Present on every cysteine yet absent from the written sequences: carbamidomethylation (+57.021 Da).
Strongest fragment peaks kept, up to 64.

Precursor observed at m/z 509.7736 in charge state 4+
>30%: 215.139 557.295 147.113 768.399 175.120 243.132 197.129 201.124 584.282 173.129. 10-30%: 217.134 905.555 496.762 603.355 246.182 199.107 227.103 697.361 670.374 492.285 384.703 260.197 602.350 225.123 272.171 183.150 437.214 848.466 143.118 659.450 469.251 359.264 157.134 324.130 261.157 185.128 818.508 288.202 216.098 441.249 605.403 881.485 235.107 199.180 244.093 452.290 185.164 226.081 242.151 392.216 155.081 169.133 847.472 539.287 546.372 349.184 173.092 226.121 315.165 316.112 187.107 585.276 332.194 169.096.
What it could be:
1. KLEADINELEIALDHANK - almost certain
Chemical formula: C88H146N24O31 | Theoretical neutral mass: 2035.0586 Da | Precursor mass error: +3.3 ppm | Share of listed intensity explained: 34% | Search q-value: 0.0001 | Source protein: Myosin-2 (myo-2, P12845) | Species: Caenorhabditis elegans
Marked peaks:
y1 147.113
y2 261.157
y3-17 315.165
internal-EAD 316.112
internal-DHA 324.130
y3 332.194
y6(2+) 349.184
y7(2+) 384.703
internal-ALDH 437.214
y8(2+) 441.249
y4 469.251
y9-18(2+) 496.762
b5-18 539.287
b5 557.295
y5 584.282
b6 670.374
y6 697.361
y7 768.399
y8 881.485

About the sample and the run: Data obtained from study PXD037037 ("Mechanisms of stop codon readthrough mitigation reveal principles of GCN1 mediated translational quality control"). Species listed for the study: Caenorhabditis elegans and Homo sapiens. Cleaved with trypsin. These are HCD spectra acquired on Q Exactive HF.